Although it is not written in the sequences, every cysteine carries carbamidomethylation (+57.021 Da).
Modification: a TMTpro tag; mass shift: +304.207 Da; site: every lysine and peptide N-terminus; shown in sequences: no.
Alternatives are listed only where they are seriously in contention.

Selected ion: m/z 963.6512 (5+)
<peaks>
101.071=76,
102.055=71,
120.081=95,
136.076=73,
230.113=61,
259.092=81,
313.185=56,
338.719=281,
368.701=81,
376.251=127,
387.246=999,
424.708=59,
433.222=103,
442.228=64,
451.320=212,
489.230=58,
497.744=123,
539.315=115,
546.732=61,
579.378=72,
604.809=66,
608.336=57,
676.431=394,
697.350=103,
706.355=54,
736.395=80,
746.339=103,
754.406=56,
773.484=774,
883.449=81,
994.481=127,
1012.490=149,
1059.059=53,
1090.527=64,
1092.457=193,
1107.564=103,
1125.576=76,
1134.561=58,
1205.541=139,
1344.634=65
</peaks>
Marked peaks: 451.32 is y1+ | 579.38 is y2+ | 676.43 is y3+ | 338.72 is y3++ | 773.48 is y4+ | 387.25 is y4++ | 1059.06 is y15++ | 376.25 is b1+ | 539.32 is b2+ | 1092.46 is b6+ | 1205.54 is b7+ | 608.34 is b3-H3PO4+ | 736.40 is b4-H3PO4+ | 994.48 is b6-H3PO4+ | 1107.56 is b7-H3PO4+ | 230.11 is internal TQ | 259.09 is internal EE | 101.07 is Q immonium | 102.06 is E immonium | 120.08 is F immonium | 136.08 is Y immonium
First choice: AYS[Phospho]QEEITQGFEETGDTLY[Phospho]APYSTHFQLQNQPPQK
Estimated probability: 0.40
Could also be: AYS[Phospho]QEEITQGFEETGDTLYAPY[Phospho]STHFQLQNQPPQK, probability 0.40; none of these, probability 0.20
The doubt is over which residue is modified.
Precursor neutral mass: 4813.220 Da

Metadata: Source species: Homo sapiens. Recorded for this sample: material: cultured cancer cells; medium: RPMI-1640 with 10% FBS; extract: phosphotyrosine peptide immunoprecipitation then Fe-NTA enrichment. Digest: trypsin. Instrument: Orbitrap Exploris 480 (fragmentation by HCD).